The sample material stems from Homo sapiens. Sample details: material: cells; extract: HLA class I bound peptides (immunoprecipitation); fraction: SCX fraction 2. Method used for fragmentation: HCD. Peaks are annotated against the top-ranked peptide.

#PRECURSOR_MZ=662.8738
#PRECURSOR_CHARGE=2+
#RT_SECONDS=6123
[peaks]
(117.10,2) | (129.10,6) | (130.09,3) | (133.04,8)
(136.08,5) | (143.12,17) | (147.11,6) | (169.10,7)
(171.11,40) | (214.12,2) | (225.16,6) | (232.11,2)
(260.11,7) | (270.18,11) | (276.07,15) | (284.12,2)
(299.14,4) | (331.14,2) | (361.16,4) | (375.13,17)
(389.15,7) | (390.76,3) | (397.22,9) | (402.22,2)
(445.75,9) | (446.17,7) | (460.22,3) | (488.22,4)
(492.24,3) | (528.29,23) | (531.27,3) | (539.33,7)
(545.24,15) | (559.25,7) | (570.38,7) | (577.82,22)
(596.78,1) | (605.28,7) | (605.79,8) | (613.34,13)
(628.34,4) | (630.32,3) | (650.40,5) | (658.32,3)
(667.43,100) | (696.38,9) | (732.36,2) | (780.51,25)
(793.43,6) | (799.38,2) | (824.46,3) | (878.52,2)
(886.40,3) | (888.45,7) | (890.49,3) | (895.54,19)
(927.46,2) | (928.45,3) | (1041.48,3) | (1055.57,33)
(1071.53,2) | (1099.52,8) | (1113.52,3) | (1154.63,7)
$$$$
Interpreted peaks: 129.10 y1-H2O | 130.09 y1-NH3 | 133.04 Imm-C(cam) | 143.12 a2 | 147.11 y1 | 171.11 b2 | 232.11 int(VC(cam)-CO) | 260.11 int(VC(cam)) | 270.18 b3 | 276.07 int(C(cam)D) | 331.14 int(AVC(cam)) | 375.13 int(VC(cam)D) | 389.15 int(C(cam)DI) | 390.76 y7^2 | 446.17 int(AVC(cam)D) | 488.22 int(VC(cam)DI) | 528.29 y9^2 | 545.24 b5 | 570.38 y5 | 577.82 y10^2 | 613.34 y11^2 | 650.40 y6-NH3 | 658.32 b6 | 667.43 y6 | 780.51 y7 | 878.52 y8-NH3 | 895.54 y8 | 1055.57 y9 | 1154.63 y10
Suggested sequence: VAVC(cam)DIPPRGLK (confidence 99%)
PTMs: carbamidomethylation on C4
Formula: C58H101N17O16S
Mass error: -0.2 ppm
Precursor neutral mass: 1323.733 Da
Order taken from the database: P8-L11